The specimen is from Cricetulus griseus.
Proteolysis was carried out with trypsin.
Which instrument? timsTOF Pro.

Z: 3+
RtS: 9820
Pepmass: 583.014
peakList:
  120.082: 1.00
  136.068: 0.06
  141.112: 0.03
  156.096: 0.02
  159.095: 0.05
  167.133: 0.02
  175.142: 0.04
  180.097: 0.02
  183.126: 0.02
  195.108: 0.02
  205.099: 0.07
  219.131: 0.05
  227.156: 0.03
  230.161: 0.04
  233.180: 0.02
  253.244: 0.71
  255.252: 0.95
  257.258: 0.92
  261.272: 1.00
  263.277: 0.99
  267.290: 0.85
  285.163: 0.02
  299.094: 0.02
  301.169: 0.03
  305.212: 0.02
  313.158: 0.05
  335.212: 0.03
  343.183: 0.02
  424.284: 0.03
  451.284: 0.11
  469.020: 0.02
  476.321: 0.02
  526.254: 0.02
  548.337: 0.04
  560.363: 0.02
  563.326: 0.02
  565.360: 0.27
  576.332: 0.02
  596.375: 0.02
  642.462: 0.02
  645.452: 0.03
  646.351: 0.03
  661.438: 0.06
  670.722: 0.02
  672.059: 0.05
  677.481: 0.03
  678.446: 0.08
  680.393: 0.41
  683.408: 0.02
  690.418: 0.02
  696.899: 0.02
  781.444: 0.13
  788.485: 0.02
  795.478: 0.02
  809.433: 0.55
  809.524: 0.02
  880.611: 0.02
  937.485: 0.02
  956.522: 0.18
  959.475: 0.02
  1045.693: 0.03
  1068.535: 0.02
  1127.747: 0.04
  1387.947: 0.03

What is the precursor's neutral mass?
1746.020 Da, from (m/z − 1.00728) × 3.

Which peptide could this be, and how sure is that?
(+304.21)-FLDEFLLNK(+304.21)
Est. probability: 98%
Competing matches: none close

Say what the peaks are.
120.082: imm F, 305.212: whole tag, 424.284: a1, 548.337: y2-NH3, 565.360: b2, 678.446: y3, 680.393: b3, 781.444: a4, 809.433: b4

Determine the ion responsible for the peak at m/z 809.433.
m/z 809.433 is assigned as b4, that is, the first 4 residues (FLDE), charge 1+.

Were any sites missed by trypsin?
No.